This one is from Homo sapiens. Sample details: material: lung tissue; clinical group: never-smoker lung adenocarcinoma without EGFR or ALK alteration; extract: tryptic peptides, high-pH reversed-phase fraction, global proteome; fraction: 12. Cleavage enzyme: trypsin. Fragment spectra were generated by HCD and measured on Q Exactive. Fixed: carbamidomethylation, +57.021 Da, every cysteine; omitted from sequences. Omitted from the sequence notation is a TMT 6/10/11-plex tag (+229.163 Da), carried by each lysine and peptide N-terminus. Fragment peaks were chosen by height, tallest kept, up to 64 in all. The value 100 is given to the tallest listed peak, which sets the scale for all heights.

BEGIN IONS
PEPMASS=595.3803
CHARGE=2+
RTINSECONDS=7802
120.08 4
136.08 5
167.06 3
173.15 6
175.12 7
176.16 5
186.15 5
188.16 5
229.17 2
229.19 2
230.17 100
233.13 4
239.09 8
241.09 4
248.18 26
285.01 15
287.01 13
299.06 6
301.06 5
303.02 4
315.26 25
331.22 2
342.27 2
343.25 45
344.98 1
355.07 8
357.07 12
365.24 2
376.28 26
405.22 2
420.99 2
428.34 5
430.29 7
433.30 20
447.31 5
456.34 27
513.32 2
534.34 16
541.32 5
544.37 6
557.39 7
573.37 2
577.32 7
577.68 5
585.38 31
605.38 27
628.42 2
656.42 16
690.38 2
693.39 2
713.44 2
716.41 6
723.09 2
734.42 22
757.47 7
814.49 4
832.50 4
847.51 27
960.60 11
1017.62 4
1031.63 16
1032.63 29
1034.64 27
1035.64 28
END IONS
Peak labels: tag ion (230.17), a_1 (315.26), b_1 (343.25), y_1 (376.28), a_2 (428.34), y_2 (433.30), b_2 (456.34), y_3 (534.34), a_3 (557.39), b_3 (585.38), y_4 (605.38), a_4 (628.42), b_4 (656.42), y_5-H2O (716.41), y_5 (734.42), b_5 (757.47), b_6 (814.49), y_6 (847.51)
Best match: LLEATGK
Probability correct: 99%
Chemical formula: C48[13C]8H98N10[15N]2O15 | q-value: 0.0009 | Neutral mass: 1188.746 Da